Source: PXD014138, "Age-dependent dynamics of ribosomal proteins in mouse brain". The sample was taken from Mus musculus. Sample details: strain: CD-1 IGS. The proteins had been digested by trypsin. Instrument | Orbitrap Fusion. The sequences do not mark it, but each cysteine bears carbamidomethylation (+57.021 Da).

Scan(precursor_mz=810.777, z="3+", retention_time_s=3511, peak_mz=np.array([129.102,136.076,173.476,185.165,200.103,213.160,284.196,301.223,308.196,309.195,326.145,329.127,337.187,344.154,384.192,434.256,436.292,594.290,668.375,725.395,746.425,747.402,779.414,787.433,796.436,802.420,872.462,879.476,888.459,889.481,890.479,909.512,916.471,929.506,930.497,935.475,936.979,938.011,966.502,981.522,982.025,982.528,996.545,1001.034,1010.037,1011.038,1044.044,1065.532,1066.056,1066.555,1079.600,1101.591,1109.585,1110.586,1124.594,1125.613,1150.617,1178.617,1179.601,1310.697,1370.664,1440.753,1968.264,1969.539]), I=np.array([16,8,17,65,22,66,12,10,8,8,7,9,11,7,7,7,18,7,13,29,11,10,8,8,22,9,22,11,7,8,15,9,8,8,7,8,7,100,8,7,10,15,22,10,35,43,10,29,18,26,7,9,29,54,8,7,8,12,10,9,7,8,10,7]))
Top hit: LVAQGSPPLKEWQSLAGPHSSKL [almost certain]
Intensity explained: 54%; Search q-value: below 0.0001; Species: Mus musculus
Fragment matches: a2 185.165, internal AQ 200.103, b2 213.160, b3 284.196, internal PPL 308.196, internal AQGS 344.154, y4 434.256, internal PPLK 436.292, y6 668.375, y7 725.395, y8-NH3 779.414, y8 796.436, y16^2+ 889.481, y9 909.512, y17-NH3^2+ 929.506, b18^2+ 930.497, y17^2+ 938.011, y18^2+ 981.522, y18^2+ isotope 982.025, y18^2+ 2nd isotope 982.528, y10 996.545, y19-H2O^2+ 1001.034, y19^2+ 1010.037, y21^2+ 1109.585, y11 1124.594, y22-NH3^2+ 1150.617, y12 1310.697